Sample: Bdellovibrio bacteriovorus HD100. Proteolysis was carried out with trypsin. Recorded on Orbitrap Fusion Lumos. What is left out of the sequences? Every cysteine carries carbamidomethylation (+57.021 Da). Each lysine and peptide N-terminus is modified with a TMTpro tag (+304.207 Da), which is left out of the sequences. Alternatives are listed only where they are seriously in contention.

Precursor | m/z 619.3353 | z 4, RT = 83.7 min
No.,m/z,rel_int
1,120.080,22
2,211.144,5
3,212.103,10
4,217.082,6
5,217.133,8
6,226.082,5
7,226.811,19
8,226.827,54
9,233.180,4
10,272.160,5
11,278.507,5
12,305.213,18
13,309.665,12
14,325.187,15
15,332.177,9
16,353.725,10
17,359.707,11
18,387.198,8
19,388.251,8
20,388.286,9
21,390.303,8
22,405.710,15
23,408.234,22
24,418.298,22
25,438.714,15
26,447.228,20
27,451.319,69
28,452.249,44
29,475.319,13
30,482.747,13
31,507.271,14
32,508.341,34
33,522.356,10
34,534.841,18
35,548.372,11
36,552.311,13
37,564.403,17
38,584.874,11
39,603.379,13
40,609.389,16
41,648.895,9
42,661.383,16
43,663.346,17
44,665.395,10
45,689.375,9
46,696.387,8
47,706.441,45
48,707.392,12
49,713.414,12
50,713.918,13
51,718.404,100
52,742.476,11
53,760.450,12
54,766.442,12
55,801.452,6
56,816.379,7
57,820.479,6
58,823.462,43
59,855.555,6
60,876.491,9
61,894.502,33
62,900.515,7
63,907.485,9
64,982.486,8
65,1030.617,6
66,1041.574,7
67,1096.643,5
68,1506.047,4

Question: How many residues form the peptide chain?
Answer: Peptide length = 17 residues.

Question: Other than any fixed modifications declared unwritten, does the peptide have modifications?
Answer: Yes. To be listed: oxidation on M1.

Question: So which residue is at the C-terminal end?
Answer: K = lysine.

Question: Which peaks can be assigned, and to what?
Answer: y1 +K (451.319), y2 +G (508.341), y3 +T (609.389), y4 +P (706.441), y4^2 (353.725), y5 +N (820.479), y7 +PL (1030.617), b1 +M[Oxidation] (452.249), b3 +PN (663.346), int(TAV) (272.160), int(PLN) (325.187), imm. F (120.080), tag ion (305.213)

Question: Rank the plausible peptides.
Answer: M[Oxidation]PNFTAVTDFPLNPTGK (prob. 99%)
Likely co-fragmented peptide: ELNVPVVALSQLNR, charge 3, m/z 619.37; its peaks: b3 (661.383), b4 (760.450), y7 (801.452), y10 (1096.643)